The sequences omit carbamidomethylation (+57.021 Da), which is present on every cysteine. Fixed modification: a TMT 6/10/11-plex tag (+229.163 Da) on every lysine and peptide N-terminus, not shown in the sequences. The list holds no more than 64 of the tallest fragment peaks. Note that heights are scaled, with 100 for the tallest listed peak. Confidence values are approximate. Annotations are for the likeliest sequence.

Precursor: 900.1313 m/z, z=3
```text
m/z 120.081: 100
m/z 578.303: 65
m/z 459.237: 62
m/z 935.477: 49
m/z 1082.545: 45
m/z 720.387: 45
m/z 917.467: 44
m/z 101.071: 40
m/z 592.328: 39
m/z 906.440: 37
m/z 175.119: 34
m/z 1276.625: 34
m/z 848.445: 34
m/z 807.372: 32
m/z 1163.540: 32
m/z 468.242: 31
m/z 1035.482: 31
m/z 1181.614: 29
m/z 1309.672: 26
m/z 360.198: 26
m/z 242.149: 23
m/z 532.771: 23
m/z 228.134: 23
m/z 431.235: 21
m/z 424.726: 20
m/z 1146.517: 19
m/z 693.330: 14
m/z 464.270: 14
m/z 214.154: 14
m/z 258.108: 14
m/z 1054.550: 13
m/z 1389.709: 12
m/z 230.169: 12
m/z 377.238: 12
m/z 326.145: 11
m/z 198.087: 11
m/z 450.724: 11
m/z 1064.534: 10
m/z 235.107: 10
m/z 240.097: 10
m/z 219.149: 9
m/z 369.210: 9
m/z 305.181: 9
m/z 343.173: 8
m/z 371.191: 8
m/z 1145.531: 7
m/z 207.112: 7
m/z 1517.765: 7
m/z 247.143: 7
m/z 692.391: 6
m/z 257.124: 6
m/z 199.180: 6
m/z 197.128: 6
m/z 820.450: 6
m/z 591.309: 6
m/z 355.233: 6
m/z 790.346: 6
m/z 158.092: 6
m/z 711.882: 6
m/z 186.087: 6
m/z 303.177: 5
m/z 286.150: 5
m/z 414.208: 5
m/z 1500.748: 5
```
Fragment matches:
Imm-Q 101.071
Imm-F 120.081
y(1)-NH3 158.092
y(1) 175.119
GQ internal 186.087
SF-CO internal 207.112
QI-CO internal 214.154
FV-CO internal 219.149
VQ internal 228.134
whole tag 230.169
SF internal 235.107
QE-H2O internal 240.097
QI internal 242.149
FV internal 247.143
QQ internal 257.124
QE internal 258.108
y(2)-NH3 286.150
y(2) 303.177
y(3)-NH3 343.173
QIL internal 355.233
y(3) 360.198
LQE internal 371.191
b(1) 377.238
y(4)-NH3 414.208
y(4) 431.235
b(2) 464.270
y(5) 578.303
b(3) 592.328
a(4) 692.391
y(6) 693.330
b(4) 720.387
y(7)-NH3 790.346
y(7) 807.372
a(5) 820.450
b(5) 848.445
y(8) 906.440
b(6)-H2O 917.467
b(6) 935.477
y(9) 1035.482
a(7) 1054.550
b(7)-H2O 1064.534
b(7) 1082.545
y(10)-H2O 1145.531
y(10)-NH3 1146.517
y(10) 1163.540
b(8) 1181.614
y(11) 1276.625
b(9) 1309.672
y(12) 1389.709
y(13)-NH3 1500.748
y(13) 1517.765
First choice: FSQQQSFVQILQEVNDFAGQR
How sure: almost certain
Alternatives: none
Calculated monoisotopic mass: 2697.3714 Da
Share of listed intensity explained: 84%
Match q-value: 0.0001
Precursor neutral mass: 2697.372 Da
Residues whose order the peaks leave open: none

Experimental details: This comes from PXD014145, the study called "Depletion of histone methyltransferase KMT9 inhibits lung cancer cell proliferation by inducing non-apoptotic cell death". The sample was sourced from Homo sapiens. Recorded for this sample: strain: A549; material: cells; time: 3 days after transfection; medium: DMEM with 10% fetal calf serum; mixed conditions: siControl and siKMT9alpha knock-down, 4 replicates each. The digestion used trypsin. The fragmentation method was HCD, and the measurements were made on Q Exactive.